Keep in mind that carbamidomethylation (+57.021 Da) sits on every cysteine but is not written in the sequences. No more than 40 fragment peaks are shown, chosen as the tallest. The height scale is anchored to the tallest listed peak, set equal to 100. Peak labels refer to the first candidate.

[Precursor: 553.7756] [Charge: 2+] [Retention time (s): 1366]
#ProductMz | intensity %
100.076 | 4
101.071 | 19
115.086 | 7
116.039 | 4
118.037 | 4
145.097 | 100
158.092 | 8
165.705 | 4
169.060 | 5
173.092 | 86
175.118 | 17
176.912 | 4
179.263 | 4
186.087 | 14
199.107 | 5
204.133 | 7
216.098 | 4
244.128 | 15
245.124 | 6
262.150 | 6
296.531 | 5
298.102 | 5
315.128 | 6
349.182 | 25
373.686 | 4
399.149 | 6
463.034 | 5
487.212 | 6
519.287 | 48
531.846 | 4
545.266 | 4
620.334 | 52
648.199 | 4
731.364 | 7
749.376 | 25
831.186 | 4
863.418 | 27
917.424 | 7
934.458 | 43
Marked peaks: 145.097 = a2 | 173.092 = b2 | 620.334 = y6 | 519.287 = y5 | 934.458 = y9 | 863.418 = y8 | 749.376 = y7 | 349.182 = y3 | 175.118 = y1 | 244.128 = b3 | 186.087 = int AN | 158.092 = y1-17 | 917.424 = y9-17 | 731.364 = y7-18 | 245.124 = y2-17 | 315.128 = int ANE | 262.150 = y2 | 487.212 = b5 | 545.266 = p-17^2+
Likeliest peptide: TAANETGLSSR (very strong, 99%)
Modified residues: none
Formula: C43H75N15O19
Theoretical neutral mass: 1105.5364 Da
Bond coverage: 8 of 10
Measured neutral mass: 1105.537 Da
Order not fixed by the main ion series: T1-A2, G7-L8

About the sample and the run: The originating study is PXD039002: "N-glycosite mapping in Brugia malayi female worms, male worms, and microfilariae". Taxon: Brugia malayi. The protease here was trypsin. Spectra were recorded on Q Exactive using HCD fragmentation.